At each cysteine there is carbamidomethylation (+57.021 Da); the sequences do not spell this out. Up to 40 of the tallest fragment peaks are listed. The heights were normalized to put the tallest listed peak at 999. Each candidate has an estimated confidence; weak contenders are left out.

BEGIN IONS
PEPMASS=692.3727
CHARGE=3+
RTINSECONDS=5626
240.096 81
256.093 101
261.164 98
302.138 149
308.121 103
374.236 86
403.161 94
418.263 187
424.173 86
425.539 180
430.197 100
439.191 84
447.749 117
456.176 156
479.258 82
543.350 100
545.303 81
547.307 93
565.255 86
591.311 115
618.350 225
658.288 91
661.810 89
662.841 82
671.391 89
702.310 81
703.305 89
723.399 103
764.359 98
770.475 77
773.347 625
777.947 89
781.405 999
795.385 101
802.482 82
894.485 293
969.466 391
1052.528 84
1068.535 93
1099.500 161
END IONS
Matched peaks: y4 (418.263), y5 +E (547.307), y6 +A (618.350), y7 +Y (781.405), y8 +L (894.485), y8++ (447.749), b7 (702.310), b8 +A (773.347), b10 +PV (969.466), b11 +V (1068.535), y10-NH3++ (545.303)
Best match: FPSASPDAPVVILYAELGTK
Match confidence: 0.90
PTMs: none
Monoisotopic mass: 2074.0987 Da
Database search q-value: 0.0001
Order not shown by the fragments: F1-D7, P9-V10, L17-K20

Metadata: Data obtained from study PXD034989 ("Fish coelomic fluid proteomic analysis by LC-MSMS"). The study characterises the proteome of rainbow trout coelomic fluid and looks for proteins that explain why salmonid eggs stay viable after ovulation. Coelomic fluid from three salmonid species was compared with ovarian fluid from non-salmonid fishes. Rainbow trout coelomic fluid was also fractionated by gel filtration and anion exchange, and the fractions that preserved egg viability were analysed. Digestion was done with trypsin. The data come from timsTOF Pro.